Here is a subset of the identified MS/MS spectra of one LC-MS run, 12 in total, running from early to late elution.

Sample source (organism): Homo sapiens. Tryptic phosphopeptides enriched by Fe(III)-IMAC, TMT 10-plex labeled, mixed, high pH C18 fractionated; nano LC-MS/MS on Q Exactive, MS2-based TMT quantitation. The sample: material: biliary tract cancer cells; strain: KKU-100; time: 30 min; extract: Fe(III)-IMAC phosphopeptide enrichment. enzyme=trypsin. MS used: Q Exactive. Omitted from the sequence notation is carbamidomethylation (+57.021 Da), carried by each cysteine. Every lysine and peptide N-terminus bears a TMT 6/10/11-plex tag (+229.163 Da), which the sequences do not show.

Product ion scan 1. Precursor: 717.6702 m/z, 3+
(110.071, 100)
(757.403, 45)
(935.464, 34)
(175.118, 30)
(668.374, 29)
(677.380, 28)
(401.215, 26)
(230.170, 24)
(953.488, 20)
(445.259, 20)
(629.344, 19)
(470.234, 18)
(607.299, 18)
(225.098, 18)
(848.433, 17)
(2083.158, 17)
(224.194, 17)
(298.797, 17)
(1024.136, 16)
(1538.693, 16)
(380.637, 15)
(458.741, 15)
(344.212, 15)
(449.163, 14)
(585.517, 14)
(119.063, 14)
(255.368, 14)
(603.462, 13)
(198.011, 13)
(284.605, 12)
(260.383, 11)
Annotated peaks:
y1: 175.118
y3: 401.215
b1: 344.212
b2: 445.259
b4: 629.344
b5: 757.403
y4-H3PO4: 470.234
y5-H3PO4: 607.299
y7-H3PO4: 848.433
y8-H3PO4: 935.464
int. HS: 225.098
immonium H: 110.071
whole tag: 230.170
Peptide call: NTPSQHSHSIQHS[Phospho]PER [99%]
Calculated mass: 2149.9857 Da
Order not fixed by the main ion series: P3-S4, H6-S13, P14-E15

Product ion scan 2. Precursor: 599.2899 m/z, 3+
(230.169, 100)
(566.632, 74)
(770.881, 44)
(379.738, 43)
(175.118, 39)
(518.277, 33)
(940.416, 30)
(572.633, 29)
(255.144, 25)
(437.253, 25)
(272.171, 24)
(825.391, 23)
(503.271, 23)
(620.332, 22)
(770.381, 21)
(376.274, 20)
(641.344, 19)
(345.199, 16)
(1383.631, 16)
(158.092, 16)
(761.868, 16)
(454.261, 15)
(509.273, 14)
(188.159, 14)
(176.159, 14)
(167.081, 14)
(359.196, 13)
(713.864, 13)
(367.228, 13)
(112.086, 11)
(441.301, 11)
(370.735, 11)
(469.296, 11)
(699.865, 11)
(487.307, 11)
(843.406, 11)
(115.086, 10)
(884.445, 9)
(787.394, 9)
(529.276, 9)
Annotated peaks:
y1: 175.118
y7: 787.394
y8: 884.445
b1: 367.228
b2: 454.261
y1-NH3: 158.092
b4-H3PO4: 620.332
b5-H3PO4++: 359.196
precursor-H3PO4+++: 566.632
immonium R-NH3: 112.086
whole tag: 230.169
Peptide call: HSPS[Phospho]PPPPTPTESR [95%]
Calculated mass: 1794.8505 Da
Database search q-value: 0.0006
Order not fixed by the main ion series: P3-P6, P8-S13

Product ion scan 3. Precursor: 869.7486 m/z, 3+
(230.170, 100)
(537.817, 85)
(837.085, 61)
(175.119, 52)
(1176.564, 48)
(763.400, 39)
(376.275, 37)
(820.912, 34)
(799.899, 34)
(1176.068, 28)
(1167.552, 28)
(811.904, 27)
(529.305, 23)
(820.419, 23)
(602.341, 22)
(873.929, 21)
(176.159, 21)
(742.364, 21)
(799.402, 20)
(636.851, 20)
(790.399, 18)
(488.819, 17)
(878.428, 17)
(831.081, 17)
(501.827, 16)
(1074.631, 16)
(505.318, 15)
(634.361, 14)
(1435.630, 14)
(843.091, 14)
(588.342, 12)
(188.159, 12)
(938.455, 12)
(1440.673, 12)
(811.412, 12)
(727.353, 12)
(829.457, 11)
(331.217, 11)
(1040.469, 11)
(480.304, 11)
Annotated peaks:
y1: 376.275
y2: 505.318
y3: 634.361
y4: 763.400
y5: 878.428
b4++: 480.304
b5: 1074.631
b5++: 537.817
b6++: 602.341
y10-H3PO4: 1435.630
b5-NH3++: 529.305
b7-H3PO4++: 636.851
b11-H3PO4++: 873.929
b12-H3PO4++: 938.455
precursor-H3PO4+++: 837.085
whole tag: 230.170
Peptide call: KRSEDES[Phospho]ETEDEEEK [95%]
Calculated mass: 2606.2205 Da
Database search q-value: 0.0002
Order not fixed by the main ion series: K1-E4, S7-E10

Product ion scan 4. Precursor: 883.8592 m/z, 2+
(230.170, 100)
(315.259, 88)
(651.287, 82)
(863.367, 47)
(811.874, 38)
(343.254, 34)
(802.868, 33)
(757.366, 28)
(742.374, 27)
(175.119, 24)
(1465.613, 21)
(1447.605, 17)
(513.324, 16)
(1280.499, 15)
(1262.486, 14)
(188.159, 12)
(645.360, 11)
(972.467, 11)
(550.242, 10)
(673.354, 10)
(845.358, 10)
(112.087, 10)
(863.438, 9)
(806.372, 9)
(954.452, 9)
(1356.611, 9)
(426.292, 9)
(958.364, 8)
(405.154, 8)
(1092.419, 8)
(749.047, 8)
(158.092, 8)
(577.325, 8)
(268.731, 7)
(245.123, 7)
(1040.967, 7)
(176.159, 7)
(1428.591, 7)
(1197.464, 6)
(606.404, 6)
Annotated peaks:
y1: 175.119
y4: 550.242
y5: 651.287
y7: 863.367
b1: 343.254
b3: 577.325
y1-NH3: 158.092
y2-NH3: 245.123
y3-NH3: 405.154
y7-H2O: 845.358
y9-H3PO4: 1092.419
b2-CH4SO: 426.292
b3-CH4SO: 513.324
b4-CH4SO: 673.354
b5-H3PO4: 806.372
a1: 315.259
immonium R-NH3: 112.087
whole tag: 230.170
Peptide call: IM[Oxidation]SCS[Phospho]PDTQCSR [99%]
Calculated mass: 1765.7037 Da
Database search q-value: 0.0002
Order not fixed by the main ion series: M2-S3, C4-S5, P6-D7, Q9-S11

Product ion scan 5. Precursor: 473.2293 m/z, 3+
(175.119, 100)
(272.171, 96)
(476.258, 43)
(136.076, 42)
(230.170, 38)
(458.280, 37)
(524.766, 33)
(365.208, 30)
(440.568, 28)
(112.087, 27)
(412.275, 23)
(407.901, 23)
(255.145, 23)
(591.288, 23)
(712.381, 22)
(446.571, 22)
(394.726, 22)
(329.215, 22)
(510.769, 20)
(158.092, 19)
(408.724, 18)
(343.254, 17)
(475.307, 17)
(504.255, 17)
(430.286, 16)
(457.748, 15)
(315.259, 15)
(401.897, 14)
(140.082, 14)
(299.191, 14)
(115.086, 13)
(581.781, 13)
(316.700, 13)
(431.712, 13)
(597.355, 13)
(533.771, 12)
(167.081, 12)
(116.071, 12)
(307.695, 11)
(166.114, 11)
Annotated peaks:
y1: 175.119
y2: 272.171
b1: 343.254
b2: 458.280
b3++: 307.695
b4++: 365.208
b5++: 408.724
y1-NH3: 158.092
y2-NH3: 255.145
y4-H3PO4: 504.255
y5-H3PO4: 591.288
y7-H3PO4++: 431.712
b3-NH3: 597.355
b4-NH3: 712.381
b7-H3PO4++: 524.766
a1: 315.259
a2: 430.286
precursor-H3PO4+++: 440.568
immonium R-NH3: 112.087
immonium Y: 136.076
whole tag: 230.170
Peptide call: IDRDSYS[Phospho]PR [99%]
Calculated mass: 1416.6601 Da
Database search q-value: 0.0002
Order not fixed by the main ion series: Y6-S7

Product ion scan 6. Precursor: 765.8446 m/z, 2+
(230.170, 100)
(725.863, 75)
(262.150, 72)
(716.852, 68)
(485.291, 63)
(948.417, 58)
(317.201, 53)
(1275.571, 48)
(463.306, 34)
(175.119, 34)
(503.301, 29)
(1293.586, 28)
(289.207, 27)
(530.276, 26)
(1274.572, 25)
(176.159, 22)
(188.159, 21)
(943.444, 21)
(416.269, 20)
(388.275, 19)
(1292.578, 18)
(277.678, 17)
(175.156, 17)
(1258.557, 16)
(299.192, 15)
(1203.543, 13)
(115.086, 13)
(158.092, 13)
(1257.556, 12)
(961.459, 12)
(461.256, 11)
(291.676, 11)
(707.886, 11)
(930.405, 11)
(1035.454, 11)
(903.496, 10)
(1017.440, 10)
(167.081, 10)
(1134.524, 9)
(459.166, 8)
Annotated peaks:
y1: 175.119
y2: 262.150
y8: 948.417
b1: 317.201
b2: 416.269
y1-NH3: 158.092
y8-H2O: 930.405
y9-H3PO4: 1017.440
b3-H3PO4: 485.291
b7-H3PO4: 943.444
a1: 289.207
a2: 388.275
precursor-H3PO4++: 716.852
int. PCSN: 459.166
whole tag: 230.170
Peptide call: SVS[Phospho]PCSNVESR [95%]
Calculated mass: 1529.6748 Da
Order not fixed by the main ion series: P4-E9

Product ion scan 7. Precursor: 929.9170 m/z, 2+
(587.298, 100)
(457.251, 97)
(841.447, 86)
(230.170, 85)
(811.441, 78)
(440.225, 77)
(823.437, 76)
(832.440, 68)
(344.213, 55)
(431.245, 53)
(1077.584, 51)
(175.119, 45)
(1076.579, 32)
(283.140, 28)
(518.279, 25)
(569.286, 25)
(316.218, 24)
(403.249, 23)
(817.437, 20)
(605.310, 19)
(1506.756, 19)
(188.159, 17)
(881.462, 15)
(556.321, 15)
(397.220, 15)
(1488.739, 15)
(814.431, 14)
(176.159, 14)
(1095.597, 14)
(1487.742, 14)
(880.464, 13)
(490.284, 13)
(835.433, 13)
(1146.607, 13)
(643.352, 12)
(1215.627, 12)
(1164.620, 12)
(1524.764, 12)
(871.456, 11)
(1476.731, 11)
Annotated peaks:
y1: 175.119
y4: 457.251
y5: 556.321
y6: 643.352
y8: 811.441
b1: 344.213
b2: 431.245
b3: 518.279
y4-NH3: 440.225
y8-H2O++: 397.220
y9-H3PO4: 880.464
y11-H3PO4: 1076.579
b4-H3PO4: 587.298
a1: 316.218
a2: 403.249
a3: 490.284
int. PGQ: 283.140
whole tag: 230.170
Peptide call: NSSS[Phospho]PVS[Phospho]PASVPGQR [98%]
Calculated mass: 1857.8226 Da
Order not fixed by the main ion series: S4-S7, P8-A9, P12-Q14

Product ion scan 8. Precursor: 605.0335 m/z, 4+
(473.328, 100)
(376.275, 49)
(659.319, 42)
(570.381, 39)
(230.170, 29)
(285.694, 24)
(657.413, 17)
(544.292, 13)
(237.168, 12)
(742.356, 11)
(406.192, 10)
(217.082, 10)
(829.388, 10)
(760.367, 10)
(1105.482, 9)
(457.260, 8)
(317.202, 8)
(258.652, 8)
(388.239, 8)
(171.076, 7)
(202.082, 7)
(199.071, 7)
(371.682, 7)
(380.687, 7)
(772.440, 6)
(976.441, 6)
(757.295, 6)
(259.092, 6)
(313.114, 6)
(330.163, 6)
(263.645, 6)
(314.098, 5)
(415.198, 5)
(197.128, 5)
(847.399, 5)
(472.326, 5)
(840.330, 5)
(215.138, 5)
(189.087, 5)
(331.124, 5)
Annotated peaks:
y1: 376.275
y2: 473.328
y2++: 237.168
y3: 570.381
y3++: 285.694
y4: 657.413
y5: 772.440
b1: 317.202
b2: 388.239
b5: 757.295
b3-H3PO4: 457.260
b4-H3PO4: 544.292
b5-H3PO4: 659.319
b6-H3PO4: 760.367
b6-H2O: 840.330
b7-H3PO4: 847.399
b8-H3PO4: 976.441
b9-H3PO4: 1105.482
int. TS-H2O: 171.076
int. TS: 189.087
int. DT-H2O: 199.071
int. NS: 202.082
int. DT: 217.082
int. EE: 259.092
int. SQD-H2O: 313.114
int. SQD: 331.124
whole tag: 230.170
Peptide call: SAS[Phospho]SDTSEELNSQDSPPK [85%]; or SASS[Phospho]DTSEELNSQDSPPK [15%]
Calculated mass: 2416.1049 Da
Order not fixed by the main ion series: S3-D5, T6-Q13

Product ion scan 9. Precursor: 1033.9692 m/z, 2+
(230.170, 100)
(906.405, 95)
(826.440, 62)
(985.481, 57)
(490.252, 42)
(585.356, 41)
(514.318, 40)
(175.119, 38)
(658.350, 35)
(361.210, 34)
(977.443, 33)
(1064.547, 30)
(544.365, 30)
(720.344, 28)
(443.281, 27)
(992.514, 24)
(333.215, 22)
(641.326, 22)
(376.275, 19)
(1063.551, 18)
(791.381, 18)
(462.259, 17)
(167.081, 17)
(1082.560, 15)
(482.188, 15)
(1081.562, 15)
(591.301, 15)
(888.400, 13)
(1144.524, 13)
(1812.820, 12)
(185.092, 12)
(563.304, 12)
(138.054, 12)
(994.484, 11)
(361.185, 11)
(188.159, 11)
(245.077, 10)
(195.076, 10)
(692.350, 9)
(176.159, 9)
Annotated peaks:
y1: 175.119
y3: 361.185
y6: 658.350
y8: 826.440
b1: 361.210
b2: 490.252
b3: 591.301
b4: 720.344
b5: 791.381
b6: 906.405
b7: 977.443
y6-NH3: 641.326
y10-H3PO4: 992.514
y11-H3PO4: 1063.551
b6-H2O: 888.400
a1: 333.215
a2: 462.259
a3: 563.304
a4: 692.350
int. PS-H2O: 167.081
int. PS: 185.092
whole tag: 230.170
Peptide call: METEADAPS[Phospho]PAPSLGER [99%]
Calculated mass: 2065.9230 Da
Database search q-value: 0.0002
Order not fixed by the main ion series: P8-S9, P10-A11, P12-L14, G15-E16

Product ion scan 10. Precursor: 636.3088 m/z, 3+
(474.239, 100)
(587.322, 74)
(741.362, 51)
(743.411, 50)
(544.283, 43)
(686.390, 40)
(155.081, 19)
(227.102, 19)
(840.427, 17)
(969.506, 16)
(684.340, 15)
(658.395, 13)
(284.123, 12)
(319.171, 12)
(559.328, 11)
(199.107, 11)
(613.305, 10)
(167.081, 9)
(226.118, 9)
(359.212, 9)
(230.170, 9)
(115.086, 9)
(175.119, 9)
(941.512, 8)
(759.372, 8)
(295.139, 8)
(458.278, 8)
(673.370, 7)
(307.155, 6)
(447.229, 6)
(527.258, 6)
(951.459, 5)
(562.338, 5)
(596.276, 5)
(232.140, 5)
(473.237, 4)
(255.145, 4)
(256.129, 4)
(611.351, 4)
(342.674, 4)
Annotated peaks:
y1: 175.119
y2: 232.140
y3: 319.171
y4: 447.229
y5: 544.283
b1: 359.212
b2: 474.239
b3: 587.322
b4: 686.390
b5: 743.411
b7: 969.506
y5-NH3: 527.258
y6-H3PO4: 613.305
y6-H3PO4++: 307.155
y7-H3PO4: 684.340
y7-H3PO4++: 342.674
y8-H3PO4: 741.362
y9-H3PO4: 840.427
a3: 559.328
a4: 658.395
a7: 941.512
int. GP: 155.081
int. PE-CO: 199.107
int. PQ: 226.118
int. PE: 227.102
int. GPE: 284.123
whole tag: 230.170
Peptide call: EDLVGPEVGAS[Phospho]PQSGR [99%]
Calculated mass: 1905.9036 Da
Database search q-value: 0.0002
Order not fixed by the main ion series: P6-E7, V8-S11

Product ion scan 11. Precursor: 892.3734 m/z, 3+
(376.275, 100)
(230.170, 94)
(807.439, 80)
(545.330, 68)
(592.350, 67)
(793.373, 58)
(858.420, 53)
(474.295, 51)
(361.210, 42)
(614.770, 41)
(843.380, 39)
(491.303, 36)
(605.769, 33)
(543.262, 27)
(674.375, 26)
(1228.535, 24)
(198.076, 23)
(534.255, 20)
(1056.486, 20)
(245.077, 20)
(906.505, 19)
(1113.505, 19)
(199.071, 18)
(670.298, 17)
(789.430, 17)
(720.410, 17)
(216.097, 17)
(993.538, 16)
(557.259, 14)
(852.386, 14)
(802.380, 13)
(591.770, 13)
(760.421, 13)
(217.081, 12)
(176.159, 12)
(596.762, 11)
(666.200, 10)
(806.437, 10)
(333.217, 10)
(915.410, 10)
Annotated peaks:
y1: 376.275
y2: 491.303
y3: 592.350
y4: 720.410
y5: 807.439
y6: 906.505
y7: 993.538
b1: 361.210
b2: 474.295
b3: 545.330
b4: 674.375
y5-H2O: 789.430
b6-H3PO4: 858.420
a1: 333.217
int. ES-H2O: 199.071
int. SQ: 216.097
int. ES: 217.081
int. DE: 245.077
whole tag: 230.170
Peptide call: MLAES[Phospho]DES[Phospho]GDEESVSQTDK [98%]
Calculated mass: 2674.1012 Da
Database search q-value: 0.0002
Order not fixed by the main ion series: S5-E12

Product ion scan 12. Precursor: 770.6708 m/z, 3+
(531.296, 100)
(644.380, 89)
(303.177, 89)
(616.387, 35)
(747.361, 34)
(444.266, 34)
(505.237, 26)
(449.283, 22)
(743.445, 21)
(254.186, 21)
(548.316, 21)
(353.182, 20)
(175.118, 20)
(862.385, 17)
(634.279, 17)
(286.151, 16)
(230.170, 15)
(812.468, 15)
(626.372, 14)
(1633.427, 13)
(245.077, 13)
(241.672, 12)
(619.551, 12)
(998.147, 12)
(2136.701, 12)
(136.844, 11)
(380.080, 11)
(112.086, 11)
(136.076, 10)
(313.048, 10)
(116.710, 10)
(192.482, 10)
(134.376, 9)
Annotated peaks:
y1: 175.118
y2: 303.177
y4: 505.237
y5: 634.279
y6: 747.361
y7: 862.385
b2: 444.266
b3: 531.296
b4: 644.380
b5: 743.445
y2-NH3: 286.151
b4-H2O: 626.372
b6-H3PO4: 812.468
a4: 616.387
int. ED: 245.077
immonium R-NH3: 112.086
whole tag: 230.170
Peptide call: VDSLVS[Phospho]LS[Phospho]EEDLESDQR [99%]
Calculated mass: 2308.9916 Da
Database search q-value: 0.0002
Order not fixed by the main ion series: V1-D2, S6-E10, S14-D15